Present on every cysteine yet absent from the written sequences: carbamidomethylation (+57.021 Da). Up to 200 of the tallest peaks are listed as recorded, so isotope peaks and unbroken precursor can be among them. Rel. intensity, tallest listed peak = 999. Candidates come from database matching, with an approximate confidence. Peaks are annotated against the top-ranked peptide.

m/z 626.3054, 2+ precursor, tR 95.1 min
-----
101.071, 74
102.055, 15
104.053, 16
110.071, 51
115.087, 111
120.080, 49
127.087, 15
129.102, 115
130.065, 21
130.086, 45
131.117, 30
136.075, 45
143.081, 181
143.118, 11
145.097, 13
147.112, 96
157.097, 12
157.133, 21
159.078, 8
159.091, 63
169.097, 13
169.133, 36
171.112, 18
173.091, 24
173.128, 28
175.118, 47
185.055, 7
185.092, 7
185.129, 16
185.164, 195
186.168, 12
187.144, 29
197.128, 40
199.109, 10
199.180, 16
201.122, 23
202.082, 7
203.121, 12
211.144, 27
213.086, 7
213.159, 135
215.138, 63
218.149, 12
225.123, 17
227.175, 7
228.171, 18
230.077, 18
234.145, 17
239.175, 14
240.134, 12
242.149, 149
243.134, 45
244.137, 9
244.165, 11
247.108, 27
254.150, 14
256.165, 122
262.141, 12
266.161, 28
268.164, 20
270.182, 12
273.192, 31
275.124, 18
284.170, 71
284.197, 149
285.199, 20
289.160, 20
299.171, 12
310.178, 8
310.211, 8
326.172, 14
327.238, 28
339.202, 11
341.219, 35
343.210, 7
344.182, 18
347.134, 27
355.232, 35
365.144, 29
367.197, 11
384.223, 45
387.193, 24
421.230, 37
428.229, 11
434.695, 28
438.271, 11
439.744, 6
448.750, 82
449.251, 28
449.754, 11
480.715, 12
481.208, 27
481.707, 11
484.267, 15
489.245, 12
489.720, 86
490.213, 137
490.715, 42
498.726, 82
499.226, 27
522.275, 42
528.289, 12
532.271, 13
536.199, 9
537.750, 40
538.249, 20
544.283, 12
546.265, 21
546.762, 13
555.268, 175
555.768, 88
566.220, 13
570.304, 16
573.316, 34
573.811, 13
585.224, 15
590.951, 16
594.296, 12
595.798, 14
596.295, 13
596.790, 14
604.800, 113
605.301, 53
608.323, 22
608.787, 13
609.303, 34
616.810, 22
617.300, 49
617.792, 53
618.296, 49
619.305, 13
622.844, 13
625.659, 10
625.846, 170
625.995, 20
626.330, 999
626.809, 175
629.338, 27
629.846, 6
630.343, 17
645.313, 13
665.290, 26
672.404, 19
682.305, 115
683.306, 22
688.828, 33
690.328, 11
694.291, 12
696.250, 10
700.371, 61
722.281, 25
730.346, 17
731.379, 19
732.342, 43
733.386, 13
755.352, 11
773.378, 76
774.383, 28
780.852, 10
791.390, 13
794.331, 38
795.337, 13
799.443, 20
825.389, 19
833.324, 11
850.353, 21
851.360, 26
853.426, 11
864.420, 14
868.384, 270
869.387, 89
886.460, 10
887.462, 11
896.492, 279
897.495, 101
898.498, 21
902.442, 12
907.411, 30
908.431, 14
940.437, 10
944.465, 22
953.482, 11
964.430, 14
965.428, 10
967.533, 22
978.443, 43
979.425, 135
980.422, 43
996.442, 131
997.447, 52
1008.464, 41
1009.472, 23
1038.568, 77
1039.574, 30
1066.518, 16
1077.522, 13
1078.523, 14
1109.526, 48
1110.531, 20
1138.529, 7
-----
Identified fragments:
m/z 147.112: y1 +K
m/z 284.170: y2 +H
m/z 421.230: y3 +H
m/z 522.275: y4 +T
m/z 682.305: y5 +C
m/z 868.384: y6 +W
m/z 434.695: y6^2
m/z 996.442: y7 +Q
m/z 498.726: y7^2
m/z 1109.526: y8 +I
m/z 555.268: y8^2
m/z 143.081: b1 +[Carbamyl]-V
m/z 256.165: b2 +I
m/z 384.223: b3 +Q
m/z 570.304: b4 +W
m/z 129.102: y1-18
m/z 130.086: y1-17
m/z 266.161: y2-18
m/z 851.360: y6-17
m/z 978.443: y7-18
m/z 979.425: y7-17
m/z 489.720: y7-18^2
m/z 490.213: y7-17^2
m/z 546.265: y8-18^2
m/z 367.197: b3-17
m/z 115.087: a1
m/z 228.171: a2
m/z 617.300: prec-18^2
m/z 617.792: prec-17^2
m/z 242.149: int(IQ)
m/z 275.124: int(HH)
m/z 428.229: int(IQW)
m/z 536.199: int(CTHH)
m/z 585.224: int(WCTH)
m/z 101.071: Imm-Q
m/z 110.071: Imm-H
m/z 159.091: Imm-W
m/z 490.715: y7-17^2 13C
m/z 499.226: y7^2 13C
m/z 546.762: y8-18^2 13C
m/z 555.768: y8^2 13C
m/z 618.296: prec-17^2 13C
m/z 683.306: y5 13C
m/z 869.387: y6 13C
m/z 980.422: y7-17 13C
m/z 997.447: y7 13C
m/z 1110.531: y8 13C
Sequences that fit:
#1 [Carbamyl]-VIQWCTHHK: 99%
PTMs: carbamylation on the N-terminus; Elemental formula: C55H82N18O14S; Calculated monoisotopic mass: 1250.5979 Da; Precursor error: -1.3 ppm; Share of listed intensity explained: 38%; Bonds covered: 8 of 8; Taxon: Homo sapiens; Observed mass: 1250.596 Da; Order not shown by the fragments: none

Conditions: In terms of species, the sample is from Homo sapiens. Recorded for this sample: material: cell line; strain: 59M. Proteins were proteolysed with trypsin. Method used for fragmentation: HCD.